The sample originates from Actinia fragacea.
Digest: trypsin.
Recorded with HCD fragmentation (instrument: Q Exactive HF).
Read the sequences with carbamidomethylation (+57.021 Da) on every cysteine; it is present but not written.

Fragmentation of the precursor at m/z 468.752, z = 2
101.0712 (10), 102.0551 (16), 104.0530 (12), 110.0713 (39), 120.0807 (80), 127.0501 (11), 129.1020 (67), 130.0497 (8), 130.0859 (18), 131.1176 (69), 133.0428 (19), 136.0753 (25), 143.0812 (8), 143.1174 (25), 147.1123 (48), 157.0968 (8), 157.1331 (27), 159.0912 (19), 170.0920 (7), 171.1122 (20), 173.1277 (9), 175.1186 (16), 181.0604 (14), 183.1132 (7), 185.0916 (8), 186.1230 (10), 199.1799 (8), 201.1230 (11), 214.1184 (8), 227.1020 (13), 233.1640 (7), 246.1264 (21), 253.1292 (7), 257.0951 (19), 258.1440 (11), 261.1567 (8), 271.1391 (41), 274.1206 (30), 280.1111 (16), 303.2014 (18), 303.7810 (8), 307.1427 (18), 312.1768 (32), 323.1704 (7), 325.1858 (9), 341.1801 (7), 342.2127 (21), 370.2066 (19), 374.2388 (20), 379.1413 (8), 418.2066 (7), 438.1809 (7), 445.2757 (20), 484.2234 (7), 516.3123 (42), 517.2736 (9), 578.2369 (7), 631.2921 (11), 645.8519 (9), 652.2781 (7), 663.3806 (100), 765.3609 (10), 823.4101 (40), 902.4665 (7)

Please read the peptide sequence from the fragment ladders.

The precursor m/z of 468.752 at charge 2+ translates to a neutral mass of 935.489 Da.

Beginning at water plus a proton (19.018), read the y ions from the C-terminus:
y1 147.1123: +128.0945 = K
y? 303.2014: +156.0891 = a gap (could be R, or G + V, in either order)
y? 374.2388: +71.0374 = A
y? 445.2757: +71.0369 = A
y? 516.3123: +71.0366 = A
y? 663.3806: +147.0683 = F
y? 823.4101: +160.0295 = C(+57.02)
Delta (MH+ - last y): 113.09 = L/I

From these steps alone: LCFAAA[156.0891 Da]K. Any L could be I.

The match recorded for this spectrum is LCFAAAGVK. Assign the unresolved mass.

156.0891 Da is GV, whose residues add up to 156.090.
Whole peptide: calculated 935.490 Da, measured 935.489.

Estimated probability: 99%
Peaks accounted for:
120.0807 → immonium F
129.1020 → y1-H2O
130.0859 → y1-NH3
133.0428 → immonium C(cam)
147.1123 → y1
214.1184 → int AAA
246.1264 → a2
271.1391 → int AAAG
274.1206 → b2
303.2014 → y3
374.2388 → y4
379.1413 → int CFA
445.2757 → y5
516.3123 → y6
663.3806 → y7
823.4101 → y8